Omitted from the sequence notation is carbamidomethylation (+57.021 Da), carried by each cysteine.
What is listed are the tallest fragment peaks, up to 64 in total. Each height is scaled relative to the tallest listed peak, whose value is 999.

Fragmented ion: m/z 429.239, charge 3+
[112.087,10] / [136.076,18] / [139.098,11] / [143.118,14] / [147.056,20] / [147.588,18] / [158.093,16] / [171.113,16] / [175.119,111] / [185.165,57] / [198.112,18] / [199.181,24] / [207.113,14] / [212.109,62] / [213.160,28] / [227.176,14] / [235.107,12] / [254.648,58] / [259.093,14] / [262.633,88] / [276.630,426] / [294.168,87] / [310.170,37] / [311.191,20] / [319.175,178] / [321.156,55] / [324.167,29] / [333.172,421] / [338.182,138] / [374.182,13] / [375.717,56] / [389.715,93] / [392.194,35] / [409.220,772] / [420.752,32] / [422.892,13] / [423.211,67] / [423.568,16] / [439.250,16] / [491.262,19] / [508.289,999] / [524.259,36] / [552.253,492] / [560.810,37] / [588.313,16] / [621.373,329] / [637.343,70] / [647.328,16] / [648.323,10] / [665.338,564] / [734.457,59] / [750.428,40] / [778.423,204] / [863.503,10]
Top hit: RHEELLVAYR
Chance of being right: 0.99
Calculated mass: 1284.6939 Da | Bond coverage: 8 of 9 | Observed mass: 1284.695 Da | Order taken from the database: R1-H2
Annotated peaks:
| m/z | ion |
|---|---|
| 112.087 | imm. R-NH3 |
| 136.076 | imm. Y |
| 143.118 | int(VA-CO) |
| 147.588 | b2++ |
| 158.093 | y1-NH3 |
| 171.113 | int(VA) |
| 175.119 | y1 |
| 185.165 | int(LV-CO) |
| 199.181 | int(LL-CO) |
| 207.113 | int(AY-CO) |
| 212.109 | b3++ |
| 213.160 | int(LV) |
| 227.176 | int(LL) |
| 235.107 | int(AY) |
| 254.648 | y4++ |
| 259.093 | int(EE) |
| 276.630 | b4++ |
| 294.168 | b2 |
| 311.191 | y5++ |
| 321.156 | y2-NH3 |
| 324.167 | b5-H2O++ |
| 333.172 | b5++ |
| 338.182 | y2 |
| 389.715 | b6++ |
| 392.194 | y3-NH3 |
| 409.220 | y3 |
| 423.211 | b3 |
| 423.568 | p-NH3+++ |
| 439.250 | b7++ |
| 491.262 | y4-NH3 |
| 508.289 | y4 |
| 524.259 | a4 |
| 552.253 | b4 |
| 621.373 | y5 |
| 637.343 | a5 |
| 647.328 | b5-H2O |
| 665.338 | b5 |
| 734.457 | y6 |
| 750.428 | a6 |
| 778.423 | b6 |
| 863.503 | y7 |

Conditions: Conditions of this sample: run type: standard. Fragmentation used: HCD. Source: synthetic peptides.